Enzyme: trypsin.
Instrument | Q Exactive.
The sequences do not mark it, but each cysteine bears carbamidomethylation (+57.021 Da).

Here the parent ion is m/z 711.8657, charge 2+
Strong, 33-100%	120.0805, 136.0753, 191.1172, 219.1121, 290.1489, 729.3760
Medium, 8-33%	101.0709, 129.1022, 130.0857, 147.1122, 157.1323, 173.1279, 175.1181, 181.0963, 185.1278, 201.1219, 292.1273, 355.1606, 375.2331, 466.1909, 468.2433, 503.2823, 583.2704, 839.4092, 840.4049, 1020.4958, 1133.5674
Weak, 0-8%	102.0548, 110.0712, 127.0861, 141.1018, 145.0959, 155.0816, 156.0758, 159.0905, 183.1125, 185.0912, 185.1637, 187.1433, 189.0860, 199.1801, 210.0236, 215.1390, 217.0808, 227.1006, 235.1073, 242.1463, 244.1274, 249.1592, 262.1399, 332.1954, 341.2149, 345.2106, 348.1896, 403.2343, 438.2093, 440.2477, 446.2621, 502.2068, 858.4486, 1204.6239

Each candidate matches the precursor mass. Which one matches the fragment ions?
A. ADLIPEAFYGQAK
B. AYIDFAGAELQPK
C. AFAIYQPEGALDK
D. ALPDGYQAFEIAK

The answer is AFAIYQPEGALDK, option C. Matching the b and y ions to the spectrum gives 3 for A, 3 for B, 11 for C and 2 for D.

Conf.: high
Fragment assignments: 147.1122 -> y1 | 262.1399 -> y2 | 446.2621 -> y4 | 503.2823 -> y5 | 729.3760 -> y7 | 1020.4958 -> y9 | 1133.5674 -> y10 | 1204.6239 -> y11 | 219.1121 -> b2 | 290.1489 -> b3 | 403.2343 -> b4 | 129.1022 -> y1-18 | 130.0857 -> y1-17 | 244.1274 -> y2-18 | 840.4049 -> y8-17 | 191.1172 -> a2 | 157.1323 -> internal-AI-28 | 185.1278 -> internal-AI | 227.1006 -> internal-PE | 292.1273 -> internal-YQ | 332.1954 -> internal-FAI | 348.1896 -> internal-AIY | 355.1606 -> internal-QPE | 468.2433 -> internal-PEGAL | 583.2704 -> internal-PEGALD | 101.0709 -> imm. Q | 102.0548 -> imm. E | 120.0805 -> imm. F | 136.0753 -> imm. Y